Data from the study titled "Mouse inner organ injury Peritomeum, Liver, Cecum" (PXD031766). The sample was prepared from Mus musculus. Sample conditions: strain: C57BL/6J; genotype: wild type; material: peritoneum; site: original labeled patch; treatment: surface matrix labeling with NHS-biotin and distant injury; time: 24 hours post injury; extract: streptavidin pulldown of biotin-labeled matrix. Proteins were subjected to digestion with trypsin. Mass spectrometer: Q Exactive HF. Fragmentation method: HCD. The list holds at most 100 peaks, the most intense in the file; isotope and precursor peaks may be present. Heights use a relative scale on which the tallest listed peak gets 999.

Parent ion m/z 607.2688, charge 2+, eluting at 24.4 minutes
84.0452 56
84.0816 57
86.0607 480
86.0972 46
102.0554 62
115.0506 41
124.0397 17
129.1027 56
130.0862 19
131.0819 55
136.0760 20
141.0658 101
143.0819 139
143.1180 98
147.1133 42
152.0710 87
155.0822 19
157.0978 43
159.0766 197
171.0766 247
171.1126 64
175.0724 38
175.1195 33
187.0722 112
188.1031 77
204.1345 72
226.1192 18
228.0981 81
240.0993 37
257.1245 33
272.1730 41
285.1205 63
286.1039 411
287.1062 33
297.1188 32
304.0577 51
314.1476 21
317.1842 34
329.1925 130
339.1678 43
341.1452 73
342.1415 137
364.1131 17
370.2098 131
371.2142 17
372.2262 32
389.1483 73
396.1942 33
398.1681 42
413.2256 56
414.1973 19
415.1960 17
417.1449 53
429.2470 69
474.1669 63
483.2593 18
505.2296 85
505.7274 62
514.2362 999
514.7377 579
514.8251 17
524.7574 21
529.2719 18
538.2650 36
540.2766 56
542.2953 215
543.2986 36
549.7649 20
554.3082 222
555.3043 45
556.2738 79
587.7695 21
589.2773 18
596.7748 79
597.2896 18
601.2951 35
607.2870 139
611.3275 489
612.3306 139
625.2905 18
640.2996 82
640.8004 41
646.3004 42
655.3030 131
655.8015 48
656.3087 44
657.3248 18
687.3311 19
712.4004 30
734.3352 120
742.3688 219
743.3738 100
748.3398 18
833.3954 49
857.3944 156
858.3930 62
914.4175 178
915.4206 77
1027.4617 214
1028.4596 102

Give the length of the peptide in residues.
Peptide length = 12 residues.

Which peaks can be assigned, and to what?
175.1195 [y1], 272.1730 [y2], 329.1925 [y3], 554.3082 [y5], 611.3275 [y6], 742.3688 [y7], 857.3944 [y8], 914.4175 [y9], 1027.4617 [y10], 514.2362 [y10²⁺], 187.0722 [b2], 505.2296 [y10-H2O²⁺], 159.0766 [a2], 286.1039 [int(P(+15.99)GD)], 417.1449 [int(P(+15.99)GDM)], 474.1669 [int(P(+15.99)GDMG)], 84.0452 [imm(E-H2O)], 102.0554 [imm(E)], 287.1062 [int(P(+15.99)GD)+i], 505.7274 [y10-H2O²⁺+i], 514.7377 [y10²⁺+i], 612.3306 [y6+i], 743.3738 [y7+i], 858.3930 [y8+i], 915.4206 [y9+i], 1028.4596 [y10+i]

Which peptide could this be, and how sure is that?
1. GEP(+15.99)GDMGPQGPR, 98%

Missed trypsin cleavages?
Count: 0.

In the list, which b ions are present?
b2.

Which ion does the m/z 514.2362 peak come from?
Peak at m/z 514.2362, assigned y10²⁺: the last 10 residues (PGDMGPQGPR), charge 2+.